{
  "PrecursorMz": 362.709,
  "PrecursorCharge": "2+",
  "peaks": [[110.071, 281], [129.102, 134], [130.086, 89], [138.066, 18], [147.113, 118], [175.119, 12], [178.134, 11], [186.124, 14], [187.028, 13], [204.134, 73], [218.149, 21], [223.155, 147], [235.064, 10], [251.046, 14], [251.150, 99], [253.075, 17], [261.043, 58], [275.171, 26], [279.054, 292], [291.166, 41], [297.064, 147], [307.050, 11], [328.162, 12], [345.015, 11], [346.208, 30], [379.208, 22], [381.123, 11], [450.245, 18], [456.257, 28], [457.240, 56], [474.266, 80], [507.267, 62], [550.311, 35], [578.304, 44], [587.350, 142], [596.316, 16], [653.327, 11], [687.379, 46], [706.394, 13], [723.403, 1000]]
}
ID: HIQAGAK
Conf.: probable
Not ruled out: none in contention
PTMs: none; Elemental formula: C31H53N11O9; Cleavages seen: 6 of 6; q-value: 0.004
Fragment matches: y1+ (147.113) | y2+ (218.149) | y3+ (275.171) | y4+ (346.208) | y5+ (474.266) | y6+ (587.350) | b2+ (251.150) | b3+ (379.208) | b4+ (450.245) | b5+ (507.267) | b6+ (578.304) | y1-H2O+ (129.102) | y1-NH3+ (130.086) | y5-NH3+ (457.240) | a2+ (223.155) | a6+ (550.311) | int. QAGA (328.162) | imm H (110.071)

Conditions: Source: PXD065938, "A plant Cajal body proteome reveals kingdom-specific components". Derived from Nicotiana benthamiana. Recorded for this sample: material: leaf nuclear fractions and isolated Cajal bodies; extract: fluorescence-activated sorted nuclei and particles, crosslink reversed; method: label-free, Orbitrap Exploris 480, top20 HCD; pooled peak list. The peptides come from proteins digested with trypsin. Multiply charged fragments may be listed at their singly charged m/z, since the data were charge-deconvoluted.